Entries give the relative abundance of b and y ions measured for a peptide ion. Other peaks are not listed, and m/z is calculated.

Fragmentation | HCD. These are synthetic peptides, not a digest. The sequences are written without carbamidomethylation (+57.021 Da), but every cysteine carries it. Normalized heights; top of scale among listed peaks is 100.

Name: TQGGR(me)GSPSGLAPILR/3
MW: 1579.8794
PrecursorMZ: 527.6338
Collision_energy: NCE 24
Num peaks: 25
175.119 1 y1
230.114 19 b2
249.674 16 y4++
285.192 6 y5++
329.667 3 b7++
401.287 1 y3
421.709 5 b9++
450.220 6 b10++
462.287 9 y9++
498.340 56 y4
506.762 18 b11++
542.281 20 b12++
569.377 23 y5
647.883 3 y13++
658.327 7 b7
676.394 100 y14++
682.461 4 y6
739.482 9 y7
740.423 4 y15++
826.515 4 y8
842.411 2 b9
899.433 7 b10
923.567 2 y9
1012.517 3 b11
1083.554 4 b12

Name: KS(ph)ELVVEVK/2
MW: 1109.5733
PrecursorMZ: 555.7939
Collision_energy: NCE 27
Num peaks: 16
147.113 49 y1
246.181 100 y2
296.101 10 b2
375.224 26 y3
433.207 2 b7++
474.292 31 y4
482.741 37 b8++
491.746 3 y8++
573.361 18 y5
637.296 13 b5
686.445 18 y6
736.364 12 b6
815.487 31 y7
865.407 38 b7
964.475 12 b8
982.486 26 y8

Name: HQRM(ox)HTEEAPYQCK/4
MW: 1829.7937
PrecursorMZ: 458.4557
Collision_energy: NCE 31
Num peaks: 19
147.113 4 y1
266.125 3 b2
307.143 25 y2
312.808 8 b7+++
348.163 61 y5++
353.664 7 b5++
355.823 17 b8+++
379.502 9 b9+++
383.681 2 y6++
404.188 6 b6++
435.202 18 y3
468.709 33 b7++
533.230 100 b8++
568.749 86 b9++
598.265 44 y4
617.275 1 b10++
695.318 51 y5
706.320 3 b5
766.355 1 y6

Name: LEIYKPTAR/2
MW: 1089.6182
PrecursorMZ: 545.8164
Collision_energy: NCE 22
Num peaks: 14
175.119 5 y1
243.134 52 b2
286.679 4 y5++
356.218 25 b3
368.211 5 y6++
424.753 100 y7++
444.257 50 y4
489.274 27 y8++
519.281 11 b4
572.352 27 y5
647.376 4 b5
735.415 46 y6
848.499 21 y7
916.514 4 b8

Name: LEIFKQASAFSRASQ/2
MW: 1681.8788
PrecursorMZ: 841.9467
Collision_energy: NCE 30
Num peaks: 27
147.076 15 y1
234.108 4 y2
243.134 82 b2
356.218 49 b3
461.247 2 y4
503.286 11 b4
548.279 13 y5
590.807 29 y11++
631.381 5 b5
664.341 31 y12++
689.878 5 b12++
695.347 16 y6
720.883 27 y13++
725.396 5 b13++
759.440 24 b6
766.384 18 y7
768.912 9 b14++
785.405 7 y14++
830.477 13 b7
853.416 51 y8
917.509 4 b8
924.453 87 y9
1052.512 100 y10
1135.615 4 b10
1180.607 36 y11
1327.675 20 y12
1440.759 7 y13

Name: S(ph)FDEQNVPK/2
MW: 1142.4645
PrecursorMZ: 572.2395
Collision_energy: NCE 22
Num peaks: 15
147.113 3 y1
244.166 100 y2
315.074 5 b2
343.234 6 y3
415.206 2 y7++
430.101 2 b3
457.277 8 y4
488.740 1 y8++
559.144 1 b4
585.336 12 y5
714.378 26 y6
801.245 2 b6
829.405 33 y7
900.313 17 b7
976.473 4 y8

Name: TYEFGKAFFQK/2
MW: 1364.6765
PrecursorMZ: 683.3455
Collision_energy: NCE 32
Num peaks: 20
147.113 30 y1
265.118 100 b2
275.171 15 y2
394.161 49 b3
413.235 4 y7++
422.240 20 y3
486.769 20 y8++
541.229 7 b4
551.290 36 y9++
569.308 23 y4
632.822 22 y10++
640.345 38 y5
768.440 12 y6
797.383 9 b7
825.462 58 y7
944.451 11 b8
972.530 78 y8
1091.520 6 b9
1101.573 70 y9
1264.636 4 y10